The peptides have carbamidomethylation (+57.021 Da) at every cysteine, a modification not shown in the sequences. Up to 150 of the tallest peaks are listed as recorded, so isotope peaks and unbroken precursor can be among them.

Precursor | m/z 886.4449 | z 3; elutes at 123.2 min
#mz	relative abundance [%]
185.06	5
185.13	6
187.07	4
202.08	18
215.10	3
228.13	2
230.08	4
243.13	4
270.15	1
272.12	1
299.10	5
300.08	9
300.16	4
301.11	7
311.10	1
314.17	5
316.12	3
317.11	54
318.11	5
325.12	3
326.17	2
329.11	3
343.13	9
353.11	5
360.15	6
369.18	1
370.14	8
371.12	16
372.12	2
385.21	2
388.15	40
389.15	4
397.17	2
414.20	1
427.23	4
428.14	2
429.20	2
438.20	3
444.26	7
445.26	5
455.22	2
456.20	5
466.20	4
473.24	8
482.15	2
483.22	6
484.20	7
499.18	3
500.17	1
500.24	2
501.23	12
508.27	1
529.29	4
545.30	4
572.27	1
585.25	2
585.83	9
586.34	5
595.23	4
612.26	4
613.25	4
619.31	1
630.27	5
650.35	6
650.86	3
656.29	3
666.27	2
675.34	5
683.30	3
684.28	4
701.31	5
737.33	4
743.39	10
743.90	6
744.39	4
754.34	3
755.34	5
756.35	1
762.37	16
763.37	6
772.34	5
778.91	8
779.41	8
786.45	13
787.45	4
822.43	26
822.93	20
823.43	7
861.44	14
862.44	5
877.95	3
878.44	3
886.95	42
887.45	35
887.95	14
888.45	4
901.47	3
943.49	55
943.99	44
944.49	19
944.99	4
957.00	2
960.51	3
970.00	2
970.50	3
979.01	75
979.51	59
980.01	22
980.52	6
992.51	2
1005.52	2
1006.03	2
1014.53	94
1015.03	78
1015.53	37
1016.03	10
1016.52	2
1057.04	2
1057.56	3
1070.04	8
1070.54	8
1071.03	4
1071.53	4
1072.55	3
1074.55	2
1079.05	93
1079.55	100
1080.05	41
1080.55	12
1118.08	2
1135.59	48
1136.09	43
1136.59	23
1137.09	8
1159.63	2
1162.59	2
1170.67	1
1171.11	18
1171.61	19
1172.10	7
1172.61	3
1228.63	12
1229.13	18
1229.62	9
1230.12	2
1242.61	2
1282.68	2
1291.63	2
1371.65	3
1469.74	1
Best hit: SNDALEAAIESAWEIRDQITPATR 99%
Elemental formula: C113H181N33O41 | Calculated mass: 2656.3093 Da | Precursor mass error: +1.4 ppm | Share of listed intensity explained: 84% | Bond coverage: 17 of 23 | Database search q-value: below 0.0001 | From protein: 2,3,4,5-tetrahydropyridine-2,6-dicarboxylate N-succinyltransferase (dapD, A1B507) | Measured neutral mass: 2656.313 Da
Fragment assignments: 444.26: y4, 545.30: y5, 786.45: y7, 901.47: y8, 529.29: y9++, 1170.67: y10, 585.83: y10++, 650.35: y11++, 743.39: y12++, 778.91: y13++, 822.43: y14++, 943.49: y16++, 979.01: y17++, 1014.53: y18++, 1079.05: y19++, 1135.59: y20++, 1171.11: y21++, 1228.63: y22++, 202.08: b2, 317.11: b3, 388.15: b4, 501.23: b5, 630.27: b6, 701.31: b7, 772.34: b8, 427.23: y4-NH3, 385.21: y7-NH3++, 1282.68: y11-NH3, 877.95: y15-H2O++, 970.00: y17-H2O++, 970.50: y17-NH3++, 1005.52: y18-H2O++, 1070.04: y19-H2O++, 1162.59: y21-NH3++, 185.06: b2-NH3, 299.10: b3-H2O, 300.08: b3-NH3, 370.14: b4-H2O, 371.12: b4-NH3, 483.22: b5-H2O, 484.20: b5-NH3, 612.26: b6-H2O, 613.25: b6-NH3, 683.30: b7-H2O, 684.28: b7-NH3, 754.34: b8-H2O, 360.15: a4, 473.24: a5, 185.13: int AL, 187.07: int DA, 230.08: int ND, 243.13: int LE, 270.15: int TPA, 272.12: int EAA, 300.16: int DAL, 301.11: int NDA, 314.17: int ALE, 414.20: int NDAL, 429.20: int DALE, 318.11: b3 M+1, 372.12: b4-NH3 M+1, 389.15: b4 M+1, 586.34: y10++ M+1, 650.86: y11++ M+1, 743.90: y12++ M+1, 744.39: y12++ M+2, 779.41: y13++ M+1, 787.45: y7 M+1, 822.93: y14++ M+1, 823.43: y14++ M+2, 878.44: y15-H2O++ M+1, 943.99: y16++ M+1, 944.49: y16++ M+2, 944.99: y16++ M+3, 979.51: y17++ M+1, 980.01: y17++ M+2, 980.52: y17++ M+3, 1015.03: y18++ M+1, 1015.53: y18++ M+2, 1016.03: y18++ M+3, 1070.54: y19-H2O++ M+1, 1079.55: y19++ M+1, 1080.05: y19++ M+2, 1080.55: y19++ M+3, 1136.09: y20++ M+1, 1136.59: y20++ M+2, 1137.09: y20++ M+3, 1171.61: y21++ M+1, 1172.10: y21++ M+2, 1172.61: y21++ M+3, 1229.13: y22++ M+1, 1229.62: y22++ M+2, 1230.12: y22++ M+3

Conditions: Source species: Paracoccus denitrificans PD1222. The sample: strain: PD1222; material: cells; time: mid-exponential phase; extract: SDS lysate, tryptic peptides (SP3). The proteins had been digested by trypsin. Data were collected on Q Exactive.